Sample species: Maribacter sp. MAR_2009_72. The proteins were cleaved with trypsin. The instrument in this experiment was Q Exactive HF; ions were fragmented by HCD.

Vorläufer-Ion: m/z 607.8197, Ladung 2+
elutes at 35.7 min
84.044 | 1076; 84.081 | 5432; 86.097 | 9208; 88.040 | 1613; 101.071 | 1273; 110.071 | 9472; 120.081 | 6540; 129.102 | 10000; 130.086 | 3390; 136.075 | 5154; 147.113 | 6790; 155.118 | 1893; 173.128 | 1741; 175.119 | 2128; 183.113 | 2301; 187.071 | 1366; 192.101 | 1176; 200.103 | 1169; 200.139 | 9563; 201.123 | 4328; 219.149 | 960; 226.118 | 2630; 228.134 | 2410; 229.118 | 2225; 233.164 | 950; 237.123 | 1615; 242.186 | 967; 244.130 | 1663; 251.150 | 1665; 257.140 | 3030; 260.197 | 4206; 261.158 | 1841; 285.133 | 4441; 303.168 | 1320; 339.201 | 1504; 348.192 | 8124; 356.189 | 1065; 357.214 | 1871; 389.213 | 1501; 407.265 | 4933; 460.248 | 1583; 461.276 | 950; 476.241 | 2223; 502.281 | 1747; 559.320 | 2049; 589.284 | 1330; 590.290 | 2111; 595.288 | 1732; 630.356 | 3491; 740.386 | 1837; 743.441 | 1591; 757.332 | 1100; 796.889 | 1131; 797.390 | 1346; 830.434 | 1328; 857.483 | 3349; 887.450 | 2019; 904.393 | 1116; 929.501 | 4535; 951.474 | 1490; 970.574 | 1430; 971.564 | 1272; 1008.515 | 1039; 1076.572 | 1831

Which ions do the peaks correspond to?
y1 (147.113) | y4 (502.281) | y6 (740.386) | y7 (887.450) | b2 (229.118) | y1-H2O (129.102) | y1-NH3 (130.086) | y2-H2O (200.139) | y3-NH3 (348.192) | a2 (201.123) | immonium K-NH3 (84.081) | immonium L/I (86.097) | immonium D (88.040) | immonium H (110.071) | immonium F (120.081)

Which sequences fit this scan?
LDVFTHHFAK
Conf.: 99%

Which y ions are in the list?
y1, y4, y6 and y7.

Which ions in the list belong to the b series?
b2.

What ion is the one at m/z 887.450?
The signal at m/z 887.450 corresponds to y7, namely the last 7 residues (FTHHFAK), charge 1+.